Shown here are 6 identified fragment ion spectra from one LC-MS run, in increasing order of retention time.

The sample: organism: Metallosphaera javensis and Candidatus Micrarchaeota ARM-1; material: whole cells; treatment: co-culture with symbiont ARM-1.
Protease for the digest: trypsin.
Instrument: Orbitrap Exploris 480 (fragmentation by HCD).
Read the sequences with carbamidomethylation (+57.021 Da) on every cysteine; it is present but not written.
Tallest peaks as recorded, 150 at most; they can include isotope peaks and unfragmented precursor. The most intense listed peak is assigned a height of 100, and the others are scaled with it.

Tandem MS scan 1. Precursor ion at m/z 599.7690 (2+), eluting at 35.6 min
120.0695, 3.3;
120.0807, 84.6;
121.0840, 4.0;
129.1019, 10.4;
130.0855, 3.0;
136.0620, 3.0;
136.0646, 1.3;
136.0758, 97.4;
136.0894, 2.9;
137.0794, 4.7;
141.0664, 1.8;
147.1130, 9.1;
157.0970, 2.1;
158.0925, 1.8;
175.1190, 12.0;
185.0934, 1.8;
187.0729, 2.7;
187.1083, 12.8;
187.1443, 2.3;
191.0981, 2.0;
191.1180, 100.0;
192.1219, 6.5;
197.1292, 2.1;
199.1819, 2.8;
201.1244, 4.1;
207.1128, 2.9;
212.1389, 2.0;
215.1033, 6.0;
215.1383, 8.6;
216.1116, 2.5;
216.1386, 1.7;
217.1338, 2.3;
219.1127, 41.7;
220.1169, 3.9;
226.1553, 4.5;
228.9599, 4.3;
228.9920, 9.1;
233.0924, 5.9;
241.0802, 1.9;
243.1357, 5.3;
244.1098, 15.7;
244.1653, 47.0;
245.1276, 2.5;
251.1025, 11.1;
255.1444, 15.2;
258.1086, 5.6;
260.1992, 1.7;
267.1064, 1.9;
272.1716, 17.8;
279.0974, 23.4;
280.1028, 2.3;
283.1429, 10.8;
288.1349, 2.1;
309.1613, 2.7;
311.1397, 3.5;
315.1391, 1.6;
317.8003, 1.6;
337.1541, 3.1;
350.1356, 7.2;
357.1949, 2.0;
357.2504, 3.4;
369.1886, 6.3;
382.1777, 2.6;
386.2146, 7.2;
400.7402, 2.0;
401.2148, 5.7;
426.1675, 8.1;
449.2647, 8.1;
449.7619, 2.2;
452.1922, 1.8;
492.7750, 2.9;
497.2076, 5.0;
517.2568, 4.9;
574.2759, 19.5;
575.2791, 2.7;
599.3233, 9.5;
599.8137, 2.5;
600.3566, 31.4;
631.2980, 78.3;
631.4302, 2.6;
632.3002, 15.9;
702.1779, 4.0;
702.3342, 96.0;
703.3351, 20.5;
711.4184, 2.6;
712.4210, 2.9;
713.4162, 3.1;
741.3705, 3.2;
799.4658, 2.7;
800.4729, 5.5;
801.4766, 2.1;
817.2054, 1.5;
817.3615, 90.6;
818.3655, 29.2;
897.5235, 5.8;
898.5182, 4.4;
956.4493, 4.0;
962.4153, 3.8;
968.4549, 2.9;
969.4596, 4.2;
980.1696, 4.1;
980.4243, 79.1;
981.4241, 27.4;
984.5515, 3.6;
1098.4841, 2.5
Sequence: AFYDAGGMNPR
Conf.: 99%
Fragment matches: 191.1180 -> a2, 136.0758 -> immonium Y, 702.3342 -> y7, 817.3615 -> y8, 120.0807 -> immonium F, 980.4243 -> y9, 631.2980 -> y6, 219.1127 -> b2, 818.3655 -> y8 isotope, 981.4241 -> y9 isotope, 279.0974 -> internal YD, 703.3351 -> y7 isotope, 574.2759 -> y5, 272.1716 -> y2, 632.3002 -> y6 isotope, 255.1444 -> y2-NH3, 175.1190 -> y1, 251.1025 -> internal YD-CO, 283.1429 -> internal FY-CO, 426.1675 -> internal FYD, 350.1356 -> internal YDA, 386.2146 -> y3, 192.1219 -> a2 isotope, 369.1886 -> y3-NH3, 497.2076 -> b4, 517.2568 -> y4, 137.0794 -> immonium Y isotope, 121.0840 -> immonium F isotope, 220.1169 -> b2 isotope, 962.4153 -> y9-H2O, 311.1397 -> internal FY, 575.2791 -> y5 isotope, 187.0729 -> internal DA, 382.1777 -> b3, 280.1028 -> internal YD isotope, 158.0925 -> y1-NH3

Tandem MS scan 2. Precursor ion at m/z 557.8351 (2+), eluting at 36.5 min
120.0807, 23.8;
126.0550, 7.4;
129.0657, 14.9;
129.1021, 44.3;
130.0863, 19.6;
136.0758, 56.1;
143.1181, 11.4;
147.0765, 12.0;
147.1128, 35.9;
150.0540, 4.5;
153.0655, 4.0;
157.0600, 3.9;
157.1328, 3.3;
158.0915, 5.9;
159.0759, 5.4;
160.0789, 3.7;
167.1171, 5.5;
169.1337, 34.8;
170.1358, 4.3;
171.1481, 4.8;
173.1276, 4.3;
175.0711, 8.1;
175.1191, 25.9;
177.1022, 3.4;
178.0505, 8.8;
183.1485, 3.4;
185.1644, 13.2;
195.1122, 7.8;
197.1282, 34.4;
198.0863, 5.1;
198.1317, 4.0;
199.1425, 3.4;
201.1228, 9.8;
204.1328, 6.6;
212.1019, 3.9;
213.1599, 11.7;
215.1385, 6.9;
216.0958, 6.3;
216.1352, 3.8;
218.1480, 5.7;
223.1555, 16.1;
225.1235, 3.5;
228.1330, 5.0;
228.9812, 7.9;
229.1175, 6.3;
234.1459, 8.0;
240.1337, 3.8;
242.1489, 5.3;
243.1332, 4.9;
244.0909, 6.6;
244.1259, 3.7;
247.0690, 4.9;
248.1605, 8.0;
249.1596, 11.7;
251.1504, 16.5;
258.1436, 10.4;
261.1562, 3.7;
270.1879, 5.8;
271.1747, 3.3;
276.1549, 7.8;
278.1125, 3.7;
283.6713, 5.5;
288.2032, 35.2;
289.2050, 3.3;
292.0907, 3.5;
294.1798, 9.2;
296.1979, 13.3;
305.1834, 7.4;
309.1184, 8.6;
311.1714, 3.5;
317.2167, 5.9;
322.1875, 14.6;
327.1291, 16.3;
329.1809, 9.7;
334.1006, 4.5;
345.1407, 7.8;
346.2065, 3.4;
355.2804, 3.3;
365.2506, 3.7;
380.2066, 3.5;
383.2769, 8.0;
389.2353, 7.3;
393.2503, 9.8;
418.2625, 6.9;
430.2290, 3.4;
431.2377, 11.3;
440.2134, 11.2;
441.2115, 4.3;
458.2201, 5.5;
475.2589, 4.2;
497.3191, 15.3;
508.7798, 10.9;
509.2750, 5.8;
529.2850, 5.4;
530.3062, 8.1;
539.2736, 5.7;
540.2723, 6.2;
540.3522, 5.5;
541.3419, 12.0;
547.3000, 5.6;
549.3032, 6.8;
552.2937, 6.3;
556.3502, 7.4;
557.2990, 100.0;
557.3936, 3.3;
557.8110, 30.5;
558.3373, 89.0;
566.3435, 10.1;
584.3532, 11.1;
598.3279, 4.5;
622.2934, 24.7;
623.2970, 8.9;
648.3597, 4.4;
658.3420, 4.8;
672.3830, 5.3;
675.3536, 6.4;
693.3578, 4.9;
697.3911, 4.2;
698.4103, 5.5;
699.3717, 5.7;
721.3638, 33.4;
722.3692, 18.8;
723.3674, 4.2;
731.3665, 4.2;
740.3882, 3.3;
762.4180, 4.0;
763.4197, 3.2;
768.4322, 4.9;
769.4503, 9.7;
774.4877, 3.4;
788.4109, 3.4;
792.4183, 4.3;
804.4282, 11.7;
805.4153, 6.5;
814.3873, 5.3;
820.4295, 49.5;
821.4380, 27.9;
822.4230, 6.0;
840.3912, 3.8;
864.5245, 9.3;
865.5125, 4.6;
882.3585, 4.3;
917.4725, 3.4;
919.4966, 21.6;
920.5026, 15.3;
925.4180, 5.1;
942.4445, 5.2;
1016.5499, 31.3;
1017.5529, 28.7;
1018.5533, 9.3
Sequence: HLFTVVAVTK
Conf.: 90%
Fragment matches: 129.1021 -> y1-H2O, 147.1128 -> y1, 120.0807 -> immonium F, 130.0863 -> y1-NH3, 251.1504 -> b2, 223.1555 -> a2, 864.5245 -> y8, 248.1605 -> y2, 418.2625 -> y4, 768.4322 -> b7, 598.3279 -> b5, 697.3911 -> b6, 380.2066 -> b3-H2O

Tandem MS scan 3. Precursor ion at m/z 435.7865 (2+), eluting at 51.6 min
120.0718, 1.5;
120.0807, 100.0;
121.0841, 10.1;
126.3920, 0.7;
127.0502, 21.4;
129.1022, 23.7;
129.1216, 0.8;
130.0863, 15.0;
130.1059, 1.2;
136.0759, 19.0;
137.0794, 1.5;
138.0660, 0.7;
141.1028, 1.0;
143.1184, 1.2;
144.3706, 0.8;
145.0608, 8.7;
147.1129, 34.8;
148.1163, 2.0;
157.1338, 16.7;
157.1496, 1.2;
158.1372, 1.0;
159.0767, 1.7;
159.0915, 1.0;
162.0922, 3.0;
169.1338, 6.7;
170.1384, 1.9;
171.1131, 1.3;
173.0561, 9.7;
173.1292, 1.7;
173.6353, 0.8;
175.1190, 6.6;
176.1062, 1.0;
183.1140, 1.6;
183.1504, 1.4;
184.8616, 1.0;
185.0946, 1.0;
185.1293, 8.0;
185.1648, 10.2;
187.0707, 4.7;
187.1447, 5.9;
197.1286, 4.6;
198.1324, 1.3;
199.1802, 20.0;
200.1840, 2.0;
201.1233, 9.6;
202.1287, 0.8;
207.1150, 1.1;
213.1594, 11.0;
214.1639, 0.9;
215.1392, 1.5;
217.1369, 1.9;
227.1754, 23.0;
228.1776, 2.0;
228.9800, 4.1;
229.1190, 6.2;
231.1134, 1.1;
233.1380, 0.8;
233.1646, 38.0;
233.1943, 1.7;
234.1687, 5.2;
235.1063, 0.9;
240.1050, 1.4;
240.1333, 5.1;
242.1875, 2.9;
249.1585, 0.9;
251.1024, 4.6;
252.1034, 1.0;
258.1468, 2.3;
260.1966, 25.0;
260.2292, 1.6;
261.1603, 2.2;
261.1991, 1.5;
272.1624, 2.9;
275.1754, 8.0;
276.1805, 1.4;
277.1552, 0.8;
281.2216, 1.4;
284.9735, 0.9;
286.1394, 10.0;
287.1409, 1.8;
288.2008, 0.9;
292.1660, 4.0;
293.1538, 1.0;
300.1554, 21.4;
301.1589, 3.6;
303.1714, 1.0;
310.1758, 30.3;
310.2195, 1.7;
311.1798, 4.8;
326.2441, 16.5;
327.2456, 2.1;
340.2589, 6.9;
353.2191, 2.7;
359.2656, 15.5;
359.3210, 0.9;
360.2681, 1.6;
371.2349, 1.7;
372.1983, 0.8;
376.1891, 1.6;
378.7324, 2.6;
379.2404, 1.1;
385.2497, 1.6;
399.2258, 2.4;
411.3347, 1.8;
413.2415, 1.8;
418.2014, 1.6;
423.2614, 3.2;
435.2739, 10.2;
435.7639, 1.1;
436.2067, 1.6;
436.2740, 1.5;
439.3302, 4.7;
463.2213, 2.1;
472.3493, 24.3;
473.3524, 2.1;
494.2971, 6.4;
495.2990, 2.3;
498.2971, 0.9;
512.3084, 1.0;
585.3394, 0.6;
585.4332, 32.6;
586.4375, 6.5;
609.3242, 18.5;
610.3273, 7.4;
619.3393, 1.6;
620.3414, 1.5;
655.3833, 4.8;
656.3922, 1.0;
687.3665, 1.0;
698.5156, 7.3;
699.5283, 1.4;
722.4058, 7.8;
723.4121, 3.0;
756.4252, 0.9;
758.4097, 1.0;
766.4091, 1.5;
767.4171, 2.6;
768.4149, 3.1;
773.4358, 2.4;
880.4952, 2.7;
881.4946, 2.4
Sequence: GDILIVIK
Conf.: 99%
Fragment matches: 147.1129 -> y1, 585.4332 -> y5, 260.1966 -> y2, 472.3493 -> y4, 129.1022 -> y1-H2O, 326.2441 -> internal LIV, 359.2656 -> y3, 130.0863 -> y1-NH3, 286.1394 -> b3, 173.0561 -> b2, 145.0608 -> a2, 698.5156 -> y6, 340.2589 -> internal ILI, 586.4375 -> y5 isotope, 494.2971 -> b5-H2O, 439.3302 -> internal ILIV, 242.1875 -> y2-H2O, 399.2258 -> b4, 495.2990 -> b5-H2O isotope, 258.1468 -> a3, 327.2456 -> internal LIV isotope, 473.3524 -> y4 isotope, 148.1163 -> y1 isotope, 287.1409 -> b3 isotope, 360.2681 -> y3 isotope, 261.1991 -> y2 isotope, 130.1059 -> y1-H2O isotope, 512.3084 -> b5

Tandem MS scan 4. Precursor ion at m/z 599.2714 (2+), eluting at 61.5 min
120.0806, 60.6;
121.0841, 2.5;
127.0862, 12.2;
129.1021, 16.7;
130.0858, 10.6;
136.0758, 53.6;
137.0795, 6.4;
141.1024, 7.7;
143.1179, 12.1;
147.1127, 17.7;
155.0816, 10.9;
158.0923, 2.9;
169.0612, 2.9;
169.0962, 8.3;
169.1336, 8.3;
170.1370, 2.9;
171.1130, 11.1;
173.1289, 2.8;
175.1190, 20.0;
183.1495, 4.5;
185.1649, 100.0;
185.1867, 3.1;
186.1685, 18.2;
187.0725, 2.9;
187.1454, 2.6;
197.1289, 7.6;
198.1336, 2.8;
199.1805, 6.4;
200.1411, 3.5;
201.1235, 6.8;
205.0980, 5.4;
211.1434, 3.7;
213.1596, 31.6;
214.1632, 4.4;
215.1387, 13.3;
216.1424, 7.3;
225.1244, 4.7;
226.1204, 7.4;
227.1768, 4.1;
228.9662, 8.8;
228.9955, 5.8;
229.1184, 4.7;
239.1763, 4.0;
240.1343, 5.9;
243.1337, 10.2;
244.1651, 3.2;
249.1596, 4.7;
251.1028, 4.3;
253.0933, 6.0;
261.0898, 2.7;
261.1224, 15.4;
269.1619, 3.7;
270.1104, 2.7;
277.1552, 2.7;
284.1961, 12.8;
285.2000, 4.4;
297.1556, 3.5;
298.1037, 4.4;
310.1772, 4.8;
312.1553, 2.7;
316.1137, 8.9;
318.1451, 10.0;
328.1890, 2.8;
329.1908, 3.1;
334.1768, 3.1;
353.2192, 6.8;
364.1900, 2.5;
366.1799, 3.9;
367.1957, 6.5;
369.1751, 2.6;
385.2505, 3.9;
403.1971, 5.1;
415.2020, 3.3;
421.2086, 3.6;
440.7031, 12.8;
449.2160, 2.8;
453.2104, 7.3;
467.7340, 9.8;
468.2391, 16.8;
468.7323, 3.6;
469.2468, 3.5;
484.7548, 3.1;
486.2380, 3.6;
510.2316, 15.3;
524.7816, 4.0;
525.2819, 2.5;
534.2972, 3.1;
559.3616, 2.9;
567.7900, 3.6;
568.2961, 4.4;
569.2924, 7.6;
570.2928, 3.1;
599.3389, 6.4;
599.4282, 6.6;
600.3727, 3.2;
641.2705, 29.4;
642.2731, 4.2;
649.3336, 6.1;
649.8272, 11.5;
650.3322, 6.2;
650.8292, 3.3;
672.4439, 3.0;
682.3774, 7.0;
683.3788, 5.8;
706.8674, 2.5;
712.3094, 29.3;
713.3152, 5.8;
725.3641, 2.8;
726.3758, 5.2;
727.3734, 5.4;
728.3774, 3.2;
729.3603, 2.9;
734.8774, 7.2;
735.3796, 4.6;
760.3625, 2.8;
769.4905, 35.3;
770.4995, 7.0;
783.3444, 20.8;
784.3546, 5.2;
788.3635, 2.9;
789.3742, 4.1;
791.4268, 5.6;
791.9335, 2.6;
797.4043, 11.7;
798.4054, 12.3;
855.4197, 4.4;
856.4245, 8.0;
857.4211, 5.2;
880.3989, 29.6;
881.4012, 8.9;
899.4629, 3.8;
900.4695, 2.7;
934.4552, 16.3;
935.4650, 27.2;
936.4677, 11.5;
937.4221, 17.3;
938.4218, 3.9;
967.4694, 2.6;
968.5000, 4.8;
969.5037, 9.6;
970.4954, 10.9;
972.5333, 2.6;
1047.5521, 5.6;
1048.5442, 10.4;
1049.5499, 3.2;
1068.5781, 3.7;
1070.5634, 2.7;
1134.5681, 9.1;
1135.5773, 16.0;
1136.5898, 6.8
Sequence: [+42.0106]-AFGPAAMGYDR
Conf.: 99%
Fragment matches: 120.0806 -> immonium F, 136.0758 -> immonium Y, 880.3989 -> y8, 641.2705 -> y5, 712.3094 -> y6, 783.3444 -> y7, 175.1190 -> y1, 937.4221 -> y9, 261.1224 -> b2, 510.2316 -> y4, 440.7031 -> y8++, 318.1451 -> b3, 881.4012 -> y8 isotope, 226.1204 -> internal GPA, 453.2104 -> y3, 137.0795 -> immonium Y isotope, 240.1343 -> internal PAA, 713.3152 -> y6 isotope, 784.3546 -> y7 isotope, 642.2731 -> y5 isotope, 938.4218 -> y9 isotope, 486.2380 -> b5, 297.1556 -> internal GPAA, 415.2020 -> b4, 158.0923 -> y1-NH3, 121.0841 -> immonium F isotope

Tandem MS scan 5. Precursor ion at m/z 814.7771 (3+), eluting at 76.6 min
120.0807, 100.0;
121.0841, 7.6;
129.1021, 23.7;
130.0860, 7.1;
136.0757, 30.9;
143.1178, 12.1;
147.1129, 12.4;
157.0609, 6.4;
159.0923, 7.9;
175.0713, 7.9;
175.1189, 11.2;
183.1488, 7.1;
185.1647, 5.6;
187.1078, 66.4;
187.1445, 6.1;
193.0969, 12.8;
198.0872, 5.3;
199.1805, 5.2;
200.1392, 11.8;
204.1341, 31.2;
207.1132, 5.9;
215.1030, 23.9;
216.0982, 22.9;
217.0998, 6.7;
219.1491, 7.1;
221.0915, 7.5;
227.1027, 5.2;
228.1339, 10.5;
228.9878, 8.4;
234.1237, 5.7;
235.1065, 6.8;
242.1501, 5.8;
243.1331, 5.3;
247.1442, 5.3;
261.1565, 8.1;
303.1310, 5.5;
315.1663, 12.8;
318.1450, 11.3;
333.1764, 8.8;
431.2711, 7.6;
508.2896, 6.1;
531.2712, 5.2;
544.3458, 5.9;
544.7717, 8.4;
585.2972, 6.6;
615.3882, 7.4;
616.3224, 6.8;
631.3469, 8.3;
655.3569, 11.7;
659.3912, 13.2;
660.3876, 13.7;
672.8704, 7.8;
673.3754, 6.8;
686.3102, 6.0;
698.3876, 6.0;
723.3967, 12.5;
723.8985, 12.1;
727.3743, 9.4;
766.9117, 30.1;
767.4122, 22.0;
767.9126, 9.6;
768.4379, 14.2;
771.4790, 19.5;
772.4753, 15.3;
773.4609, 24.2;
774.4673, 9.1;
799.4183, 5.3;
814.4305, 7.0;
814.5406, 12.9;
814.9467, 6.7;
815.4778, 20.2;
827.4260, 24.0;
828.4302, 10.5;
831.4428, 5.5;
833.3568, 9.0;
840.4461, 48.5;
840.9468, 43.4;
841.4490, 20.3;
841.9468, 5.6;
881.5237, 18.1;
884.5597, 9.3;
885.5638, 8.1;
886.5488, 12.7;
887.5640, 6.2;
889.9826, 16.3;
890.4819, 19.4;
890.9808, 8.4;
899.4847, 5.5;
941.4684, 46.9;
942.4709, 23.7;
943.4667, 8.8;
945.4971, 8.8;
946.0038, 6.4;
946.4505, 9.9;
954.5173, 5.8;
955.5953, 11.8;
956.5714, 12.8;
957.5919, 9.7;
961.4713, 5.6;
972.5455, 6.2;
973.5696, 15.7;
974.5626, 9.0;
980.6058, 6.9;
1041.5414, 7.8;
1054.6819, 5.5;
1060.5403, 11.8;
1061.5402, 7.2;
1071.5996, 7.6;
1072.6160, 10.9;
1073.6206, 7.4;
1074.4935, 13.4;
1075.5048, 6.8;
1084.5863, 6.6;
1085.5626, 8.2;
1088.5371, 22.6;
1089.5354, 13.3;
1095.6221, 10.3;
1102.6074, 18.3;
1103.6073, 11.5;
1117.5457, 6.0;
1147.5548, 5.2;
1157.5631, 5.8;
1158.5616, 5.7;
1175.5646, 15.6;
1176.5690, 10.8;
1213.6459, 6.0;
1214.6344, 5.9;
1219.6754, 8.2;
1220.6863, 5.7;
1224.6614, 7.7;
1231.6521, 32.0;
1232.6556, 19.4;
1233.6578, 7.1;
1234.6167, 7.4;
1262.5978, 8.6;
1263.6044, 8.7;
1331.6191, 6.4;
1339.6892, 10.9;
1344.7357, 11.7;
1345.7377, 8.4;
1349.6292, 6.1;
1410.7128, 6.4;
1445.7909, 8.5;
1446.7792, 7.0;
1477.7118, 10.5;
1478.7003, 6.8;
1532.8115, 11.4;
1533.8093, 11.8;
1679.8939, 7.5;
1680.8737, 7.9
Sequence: GYDHVNFLQVGSAVALGVALGLNK
Conf.: 90%
Fragment matches: 120.0807 -> immonium F, 941.4684 -> b19-NH3++, 136.0757 -> immonium Y, 827.4260 -> b16-H2O++, 129.1021 -> y1-H2O, 216.0982 -> internal GSA, 771.4790 -> y8, 1102.6074 -> y22-H2O++, 772.4753 -> y8 isotope, 1074.4935 -> b9, 193.0969 -> a2, 315.1663 -> internal VGSA, 147.1129 -> y1, 955.5953 -> y10, 228.1339 -> internal GVA, 946.4505 -> b8, 884.5597 -> y9, 833.3568 -> b7, 261.1565 -> y2, 885.5638 -> y9 isotope, 121.0841 -> immonium F isotope, 221.0915 -> b2, 615.3882 -> y6, 130.0860 -> y1-NH3, 1075.5048 -> b9 isotope, 217.0998 -> internal GSA isotope, 686.3102 -> b13-NH3++, 544.3458 -> y5, 242.1501 -> internal AVA, 1054.6819 -> y11, 198.0872 -> internal GSA-H2O

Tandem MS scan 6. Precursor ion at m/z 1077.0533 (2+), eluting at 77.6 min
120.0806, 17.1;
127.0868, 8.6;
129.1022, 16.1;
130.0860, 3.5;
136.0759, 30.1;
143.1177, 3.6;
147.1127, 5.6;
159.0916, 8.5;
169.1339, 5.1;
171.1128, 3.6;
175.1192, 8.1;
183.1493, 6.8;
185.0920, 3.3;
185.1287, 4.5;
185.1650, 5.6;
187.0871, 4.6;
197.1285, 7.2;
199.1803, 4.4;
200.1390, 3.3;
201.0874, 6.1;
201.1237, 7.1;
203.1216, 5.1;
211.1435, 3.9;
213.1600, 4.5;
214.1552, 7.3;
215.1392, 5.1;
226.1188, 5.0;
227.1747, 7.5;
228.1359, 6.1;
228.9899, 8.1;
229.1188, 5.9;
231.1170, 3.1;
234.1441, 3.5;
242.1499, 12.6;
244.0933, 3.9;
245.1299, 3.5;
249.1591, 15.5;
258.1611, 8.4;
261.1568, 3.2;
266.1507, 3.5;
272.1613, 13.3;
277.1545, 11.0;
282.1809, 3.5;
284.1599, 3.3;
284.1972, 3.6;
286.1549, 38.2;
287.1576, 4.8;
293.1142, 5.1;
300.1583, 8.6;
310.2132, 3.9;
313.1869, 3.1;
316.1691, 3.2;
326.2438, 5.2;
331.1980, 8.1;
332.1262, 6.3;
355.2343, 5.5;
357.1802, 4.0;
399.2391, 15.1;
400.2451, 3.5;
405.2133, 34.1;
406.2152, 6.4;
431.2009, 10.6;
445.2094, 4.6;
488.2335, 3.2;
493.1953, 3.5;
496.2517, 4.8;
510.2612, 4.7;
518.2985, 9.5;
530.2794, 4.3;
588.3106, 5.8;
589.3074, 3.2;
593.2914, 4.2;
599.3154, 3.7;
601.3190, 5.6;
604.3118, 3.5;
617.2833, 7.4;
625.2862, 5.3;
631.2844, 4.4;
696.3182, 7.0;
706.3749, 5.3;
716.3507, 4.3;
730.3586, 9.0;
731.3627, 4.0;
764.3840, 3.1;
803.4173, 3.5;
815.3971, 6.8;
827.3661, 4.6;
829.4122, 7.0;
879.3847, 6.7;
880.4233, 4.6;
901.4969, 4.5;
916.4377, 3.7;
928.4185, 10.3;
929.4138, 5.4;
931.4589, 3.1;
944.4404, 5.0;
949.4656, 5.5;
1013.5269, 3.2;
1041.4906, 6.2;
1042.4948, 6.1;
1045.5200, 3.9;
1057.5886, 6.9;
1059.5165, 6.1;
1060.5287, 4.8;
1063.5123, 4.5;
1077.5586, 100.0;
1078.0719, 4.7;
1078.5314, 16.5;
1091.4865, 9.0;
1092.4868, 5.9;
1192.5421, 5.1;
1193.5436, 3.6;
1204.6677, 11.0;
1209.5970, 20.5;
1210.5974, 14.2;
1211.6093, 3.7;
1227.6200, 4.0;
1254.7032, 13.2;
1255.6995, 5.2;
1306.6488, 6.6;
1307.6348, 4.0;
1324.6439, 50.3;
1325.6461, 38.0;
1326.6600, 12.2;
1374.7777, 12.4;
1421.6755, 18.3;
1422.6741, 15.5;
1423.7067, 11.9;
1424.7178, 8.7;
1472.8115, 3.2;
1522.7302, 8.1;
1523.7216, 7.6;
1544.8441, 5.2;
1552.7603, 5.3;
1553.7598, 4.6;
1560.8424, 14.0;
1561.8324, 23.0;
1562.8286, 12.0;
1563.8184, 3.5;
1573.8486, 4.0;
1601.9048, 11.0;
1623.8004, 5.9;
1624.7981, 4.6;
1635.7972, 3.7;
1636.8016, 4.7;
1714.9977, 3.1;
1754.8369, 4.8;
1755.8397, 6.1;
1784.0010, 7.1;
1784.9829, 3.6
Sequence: YIQILTPDPYGWLFDPSK
Conf.: 99%
Fragment matches: 405.2133 -> b3, 136.0759 -> immonium Y, 1209.5970 -> y10, 1421.6755 -> y12, 120.0806 -> immonium F, 129.1022 -> y1-H2O, 1422.6741 -> y12 isotope, 249.1591 -> a2, 1210.5974 -> y10 isotope, 277.1545 -> b2, 518.2985 -> b4, 159.0916 -> immonium W, 331.1980 -> y3, 1522.7302 -> y13, 1523.7216 -> y13 isotope, 406.2152 -> b3 isotope, 147.1127 -> y1, 949.4656 -> y8, 355.2343 -> internal IQI, 706.3749 -> y6, 1636.8016 -> y14 isotope, 593.2914 -> y5, 1635.7972 -> y14, 1211.6093 -> y10 2nd isotope, 234.1441 -> y2, 130.0860 -> y1-NH3, 931.4589 -> y8-H2O, 313.1869 -> y3-H2O
Probable second peptide in the scan: VWIMAEVPSVITMADEFSK, charge 2, m/z 1077.04; its peaks: 286.1549 -> b2, 399.2391 -> b3, 530.2794 -> b4, 601.3190 -> b5, 625.2862 -> y5, 696.3182 -> y6, 730.3586 -> b6, 827.3661 -> y7, 1041.4906 -> y9, 1324.6439 -> y12, 1423.7067 -> y13, 1552.7603 -> y14, 1623.8004 -> y15, 1754.8369 -> y16